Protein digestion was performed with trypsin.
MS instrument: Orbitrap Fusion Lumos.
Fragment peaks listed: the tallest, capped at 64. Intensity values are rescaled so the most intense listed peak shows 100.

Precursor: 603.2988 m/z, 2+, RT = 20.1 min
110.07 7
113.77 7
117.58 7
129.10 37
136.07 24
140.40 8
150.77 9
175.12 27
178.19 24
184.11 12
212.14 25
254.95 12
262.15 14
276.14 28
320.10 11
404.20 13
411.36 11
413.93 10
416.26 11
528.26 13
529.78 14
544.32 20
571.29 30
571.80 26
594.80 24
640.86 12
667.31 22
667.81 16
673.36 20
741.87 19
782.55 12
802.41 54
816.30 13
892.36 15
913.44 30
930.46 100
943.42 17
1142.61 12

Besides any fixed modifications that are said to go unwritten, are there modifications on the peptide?
Reportable modification: yes; oxidation on M1.

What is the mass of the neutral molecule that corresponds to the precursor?
From (m/z − 1.00728) × 2 we get 1204.583 Da.

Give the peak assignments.
175.12 = y1+ +R; 416.26 = y3+ +LQ; 544.32 = y4+ +Q; 673.36 = y5+ +E; 802.41 = y6+ +E; 930.46 = y7+ +Q; 529.78 = y8++ +K; 276.14 = b2+ +M[+15.9949]K; 404.20 = b3+ +Q; 913.44 = y7-NH3+; 212.14 = b2-CH4SO+; 594.80 = parent-NH3++

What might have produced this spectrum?
M[+15.9949]KQEEQLQR - 99%

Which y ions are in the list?
y1, y3, y4, y5, y6, y7 and y8.

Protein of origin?
Galactosylgalactosylxylosylprotein 3-beta-glucuronosyltransferase 3 (B3GAT3, O94766), residues 316 to 324.

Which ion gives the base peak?
The identity of the m/z 930.46 peak is y7+: the last 7 residues (QEEQLQR), charge 1+.

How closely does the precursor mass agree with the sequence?
The deviation from the calculated m/z of 603.3008 is -3.3 ppm.